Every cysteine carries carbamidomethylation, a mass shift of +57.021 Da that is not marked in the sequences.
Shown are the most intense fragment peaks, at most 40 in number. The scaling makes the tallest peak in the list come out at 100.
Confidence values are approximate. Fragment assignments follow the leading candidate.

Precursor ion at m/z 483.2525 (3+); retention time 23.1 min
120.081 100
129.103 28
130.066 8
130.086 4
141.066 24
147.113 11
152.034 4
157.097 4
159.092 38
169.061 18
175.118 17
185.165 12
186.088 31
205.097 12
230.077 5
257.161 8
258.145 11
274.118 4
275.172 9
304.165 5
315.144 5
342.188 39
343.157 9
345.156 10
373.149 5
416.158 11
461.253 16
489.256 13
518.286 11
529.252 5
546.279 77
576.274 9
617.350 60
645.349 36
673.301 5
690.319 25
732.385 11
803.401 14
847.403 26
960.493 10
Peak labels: y_1 +R = 175.12, y_4 +WQK = 617.35, y_5 +D = 732.39, b_2 +AN = 186.09, b_2-NH3 = 169.06, b_3-H2O = 315.14, b_4-NH3 = 373.15, int FGV = 304.17, int NDW = 416.16, F immonium = 120.08, W immonium = 159.09
Peptide: ANFGVLNDWQKR
Certainty: 0.90
Modifications: none
Share of listed intensity explained: 40%
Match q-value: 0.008
From protein: Scleritin (I1VRM5)
Position in protein: 78-89
Measured neutral mass: 1446.736 Da
Residues the ladder does not order: A1-N2, F3-N7, W9-K11

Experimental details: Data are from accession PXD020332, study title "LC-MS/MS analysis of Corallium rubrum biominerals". This one is from Corallium rubrum. Protease for the digest: trypsin. Recorded on Q Exactive HF.